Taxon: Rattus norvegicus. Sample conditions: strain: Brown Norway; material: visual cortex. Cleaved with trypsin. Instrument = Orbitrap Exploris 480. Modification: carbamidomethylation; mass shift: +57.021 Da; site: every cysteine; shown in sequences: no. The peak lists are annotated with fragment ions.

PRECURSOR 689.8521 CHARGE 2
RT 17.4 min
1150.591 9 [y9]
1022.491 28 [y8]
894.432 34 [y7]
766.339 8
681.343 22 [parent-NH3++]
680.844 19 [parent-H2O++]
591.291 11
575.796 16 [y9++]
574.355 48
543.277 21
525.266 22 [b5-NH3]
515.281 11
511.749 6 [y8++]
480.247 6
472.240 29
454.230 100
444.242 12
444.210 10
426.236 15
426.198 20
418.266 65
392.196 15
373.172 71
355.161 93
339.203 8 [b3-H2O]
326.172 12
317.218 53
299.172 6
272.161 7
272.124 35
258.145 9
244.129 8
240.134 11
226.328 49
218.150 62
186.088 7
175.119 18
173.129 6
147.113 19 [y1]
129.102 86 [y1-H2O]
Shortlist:
1. EVKQGEEFERK, 0.90
Calculated monoisotopic mass: 1377.6888 Da | Error: +0.6 ppm | Backbone bonds with an ion: 4 of 10 | Neutral mass: 1377.690 Da | Stretches of unproven order: E1-V2, G5-R10